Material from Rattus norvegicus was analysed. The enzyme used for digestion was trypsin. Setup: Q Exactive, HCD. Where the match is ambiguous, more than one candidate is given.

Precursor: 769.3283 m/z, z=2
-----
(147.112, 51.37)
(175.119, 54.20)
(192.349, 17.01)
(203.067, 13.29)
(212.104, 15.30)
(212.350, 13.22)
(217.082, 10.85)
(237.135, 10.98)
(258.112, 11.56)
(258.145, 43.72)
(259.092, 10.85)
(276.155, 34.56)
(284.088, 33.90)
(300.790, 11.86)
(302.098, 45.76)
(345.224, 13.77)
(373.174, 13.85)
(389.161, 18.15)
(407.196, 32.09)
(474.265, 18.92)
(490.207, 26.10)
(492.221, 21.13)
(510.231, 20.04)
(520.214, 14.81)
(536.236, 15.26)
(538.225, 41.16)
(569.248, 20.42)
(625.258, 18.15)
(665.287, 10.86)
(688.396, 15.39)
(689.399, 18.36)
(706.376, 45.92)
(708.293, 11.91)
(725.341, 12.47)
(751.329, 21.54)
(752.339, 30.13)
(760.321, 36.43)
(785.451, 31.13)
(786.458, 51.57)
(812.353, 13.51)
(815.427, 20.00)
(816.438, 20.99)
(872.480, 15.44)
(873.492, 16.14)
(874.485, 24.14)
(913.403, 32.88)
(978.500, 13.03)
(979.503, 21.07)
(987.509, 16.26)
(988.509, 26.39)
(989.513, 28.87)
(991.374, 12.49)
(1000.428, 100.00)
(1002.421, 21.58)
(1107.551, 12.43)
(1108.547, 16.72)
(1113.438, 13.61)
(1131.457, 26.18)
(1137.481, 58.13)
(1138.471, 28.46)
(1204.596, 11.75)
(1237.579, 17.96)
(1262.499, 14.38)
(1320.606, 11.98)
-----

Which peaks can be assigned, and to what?
- 147.112: y1
- 276.155: y2
- 407.196: y3
- 536.236: y4
- 665.287: y5
- 812.353: y6
- 913.403: y7
- 1000.428: y8
- 1137.481: y9
- 569.248: y9^2
- 302.098: b3
- 538.225: b5
- 625.258: b6
- 1002.421: b9
- 1131.457: b10
- 1262.499: b11
- 258.145: y2-18
- 284.088: b3-18
- 520.214: b5-18
- 708.293: b7-18
- 1113.438: b10-18
- 510.231: a5
- 760.321: parent-18^2
- 237.135: int VH
- 259.092: int EE

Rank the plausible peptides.
EGDVHSTFEEMEK
Assignment confidence: almost certain, 99%

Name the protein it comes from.
3-oxoacyl-[acyl-carrier-protein] reductase (Cbr4, Q7TS56), residues 60 to 72.

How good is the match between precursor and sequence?
We calculate m/z 769.3274, so the error is +1.2 ppm.

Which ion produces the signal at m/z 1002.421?
Identity of m/z 1002.421: b9 - the first 9 residues (EGDVHSTFE), charge 1+.

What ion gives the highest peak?
The ion at m/z 1000.428 is y8, corresponding to the last 8 residues (STFEEMEK), charge 1+.